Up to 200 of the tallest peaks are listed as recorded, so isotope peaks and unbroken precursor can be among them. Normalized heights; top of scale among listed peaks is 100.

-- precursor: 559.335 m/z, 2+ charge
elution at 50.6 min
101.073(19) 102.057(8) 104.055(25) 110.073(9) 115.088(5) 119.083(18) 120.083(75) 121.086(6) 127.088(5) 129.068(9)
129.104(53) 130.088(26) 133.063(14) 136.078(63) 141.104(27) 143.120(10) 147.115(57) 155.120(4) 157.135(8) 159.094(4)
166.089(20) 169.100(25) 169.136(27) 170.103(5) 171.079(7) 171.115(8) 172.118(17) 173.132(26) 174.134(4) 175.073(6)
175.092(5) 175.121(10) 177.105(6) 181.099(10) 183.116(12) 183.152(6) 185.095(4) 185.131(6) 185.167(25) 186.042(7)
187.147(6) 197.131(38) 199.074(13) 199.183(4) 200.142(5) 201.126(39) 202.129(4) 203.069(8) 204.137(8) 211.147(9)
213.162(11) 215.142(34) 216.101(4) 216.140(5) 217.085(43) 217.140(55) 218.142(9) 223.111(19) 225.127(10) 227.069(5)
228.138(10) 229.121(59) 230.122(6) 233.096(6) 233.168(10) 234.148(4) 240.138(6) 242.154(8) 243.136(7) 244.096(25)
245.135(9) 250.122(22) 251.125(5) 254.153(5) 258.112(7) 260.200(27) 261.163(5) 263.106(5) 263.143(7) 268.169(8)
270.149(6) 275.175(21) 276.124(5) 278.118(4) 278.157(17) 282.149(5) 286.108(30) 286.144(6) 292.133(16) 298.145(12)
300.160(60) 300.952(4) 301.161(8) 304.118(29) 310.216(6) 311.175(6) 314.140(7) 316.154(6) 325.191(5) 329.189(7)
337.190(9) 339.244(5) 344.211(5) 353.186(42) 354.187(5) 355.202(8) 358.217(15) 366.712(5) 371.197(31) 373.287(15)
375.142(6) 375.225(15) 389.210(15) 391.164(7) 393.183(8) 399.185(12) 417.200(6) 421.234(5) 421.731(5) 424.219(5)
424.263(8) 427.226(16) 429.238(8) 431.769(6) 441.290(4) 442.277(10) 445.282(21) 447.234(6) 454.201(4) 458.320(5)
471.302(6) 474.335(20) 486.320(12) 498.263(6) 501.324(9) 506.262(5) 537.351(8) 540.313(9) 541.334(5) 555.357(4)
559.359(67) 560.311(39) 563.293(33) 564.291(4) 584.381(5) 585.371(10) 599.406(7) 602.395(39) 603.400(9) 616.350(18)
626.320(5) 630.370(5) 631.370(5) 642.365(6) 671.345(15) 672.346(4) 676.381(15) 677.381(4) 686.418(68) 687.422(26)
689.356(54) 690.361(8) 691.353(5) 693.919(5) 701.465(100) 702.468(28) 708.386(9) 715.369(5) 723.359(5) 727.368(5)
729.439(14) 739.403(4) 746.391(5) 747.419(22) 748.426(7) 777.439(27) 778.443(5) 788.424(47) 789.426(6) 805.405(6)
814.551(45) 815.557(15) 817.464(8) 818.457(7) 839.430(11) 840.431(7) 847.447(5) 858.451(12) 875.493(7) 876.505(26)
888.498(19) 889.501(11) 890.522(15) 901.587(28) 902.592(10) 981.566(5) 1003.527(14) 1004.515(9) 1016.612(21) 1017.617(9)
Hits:
  TN[+0.9840]SIVQTIIK: very high
Bonds covered: 9 of 9 | Protein match: Glycosyltransferase family 2 protein (CKN69_00245, A0A2R7ZXP6) | Position in protein: 141-150 | Taxon: Carnobacterium divergens | Measured neutral mass: 1116.655 Da
Assignments: 101.07 -> immonium Q, 129.10 -> y(1)-18, 130.09 -> y(1)-17, 147.12 -> y(1), 199.07 -> b(2)-18, 217.09 -> b(2), 260.20 -> y(2), 276.12 -> a(3), 286.11 -> b(3)-18, 298.15 -> int N[+0.9840]SI-18, 304.12 -> b(3), 311.18 -> int VQT-18, 316.15 -> int N[+0.9840]SI, 329.19 -> int VQT, 373.29 -> y(3), 389.21 -> a(4), 417.20 -> b(4), 474.34 -> y(4), 498.26 -> b(5)-18, 584.38 -> y(5)-18, 585.37 -> y(5)-17, 602.40 -> y(5), 603.40 -> y(5)+i, 626.32 -> b(6)-18, 701.47 -> y(6), 702.47 -> y(6)+i, 727.37 -> b(7)-18, 814.55 -> y(7), 815.56 -> y(7)+i, 901.59 -> y(8), 902.59 -> y(8)+i, 1016.61 -> y(9), 1017.62 -> y(9)+i

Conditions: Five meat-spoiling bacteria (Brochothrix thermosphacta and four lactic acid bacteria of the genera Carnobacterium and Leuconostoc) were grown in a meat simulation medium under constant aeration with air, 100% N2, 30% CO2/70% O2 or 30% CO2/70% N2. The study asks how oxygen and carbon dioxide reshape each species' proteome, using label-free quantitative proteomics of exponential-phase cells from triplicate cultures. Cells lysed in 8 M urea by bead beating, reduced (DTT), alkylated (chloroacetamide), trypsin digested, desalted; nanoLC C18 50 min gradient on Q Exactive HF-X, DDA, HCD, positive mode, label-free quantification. Experimental condition: material: bacterial cells; medium: meat simulation medium; time: exponential growth phase. The digest was prepared with trypsin. Spectra were recorded on Q Exactive HF-X using HCD fragmentation.